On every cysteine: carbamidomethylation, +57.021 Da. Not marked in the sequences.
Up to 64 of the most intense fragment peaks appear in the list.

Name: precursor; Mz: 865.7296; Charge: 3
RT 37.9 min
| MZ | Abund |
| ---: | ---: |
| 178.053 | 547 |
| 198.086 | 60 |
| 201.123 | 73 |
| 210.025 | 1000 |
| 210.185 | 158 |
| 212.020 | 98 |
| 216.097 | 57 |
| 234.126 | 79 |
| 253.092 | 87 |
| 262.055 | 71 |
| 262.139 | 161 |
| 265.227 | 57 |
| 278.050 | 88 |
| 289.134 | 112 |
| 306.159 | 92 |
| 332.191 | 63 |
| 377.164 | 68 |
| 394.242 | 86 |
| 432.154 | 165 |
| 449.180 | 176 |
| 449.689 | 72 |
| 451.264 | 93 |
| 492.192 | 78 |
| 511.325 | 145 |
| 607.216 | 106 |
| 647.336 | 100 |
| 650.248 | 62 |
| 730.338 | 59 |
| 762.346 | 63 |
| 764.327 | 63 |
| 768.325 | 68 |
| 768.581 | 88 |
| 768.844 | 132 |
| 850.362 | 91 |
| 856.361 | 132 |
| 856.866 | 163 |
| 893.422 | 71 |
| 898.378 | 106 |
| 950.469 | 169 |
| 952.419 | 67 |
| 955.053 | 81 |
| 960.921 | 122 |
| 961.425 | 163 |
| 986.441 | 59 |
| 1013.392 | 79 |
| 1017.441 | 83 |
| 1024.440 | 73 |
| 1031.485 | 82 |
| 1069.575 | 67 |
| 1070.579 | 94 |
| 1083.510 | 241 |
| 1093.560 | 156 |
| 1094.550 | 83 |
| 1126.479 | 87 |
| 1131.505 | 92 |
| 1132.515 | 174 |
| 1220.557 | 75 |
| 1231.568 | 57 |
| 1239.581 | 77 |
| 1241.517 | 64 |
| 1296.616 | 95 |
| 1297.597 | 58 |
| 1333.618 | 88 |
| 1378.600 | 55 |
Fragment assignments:
ion	m/z
y3+	332.191
y6+	647.336
y7+	762.346
y9+	986.441
y10+	1083.510
y11+	1220.557
y18++	960.921
y19++	1017.441
y21++	1131.505
b3+	449.180
b18++	1024.440
b20++	1132.515
y18-NH3++	952.419
a2+	306.159
y18++ isotope	961.425
Rank 1: WFDLLSTPANDDHPSHDVSEGQK
Probability correct: 90%
Other possibilities: n/a
Formula: C113H163N31O40 | Calculated monoisotopic mass: 2594.1674 Da | Error: -0.1 ppm | Explained intensity: 22% | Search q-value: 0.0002 | Observed mass: 2594.167 Da | Order not fixed by the main ion series: W1-F2, S6-D12, S15-H16, S19-E20, G21-K23

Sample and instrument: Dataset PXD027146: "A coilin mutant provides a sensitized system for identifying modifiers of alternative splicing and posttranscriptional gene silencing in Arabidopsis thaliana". The analysed material came from Arabidopsis thaliana. The sample: strain: Col-0; material: seedlings; time: 2 weeks old. The proteins had been digested by trypsin. The instrument was Q Exactive, and the fragmentation method was HCD.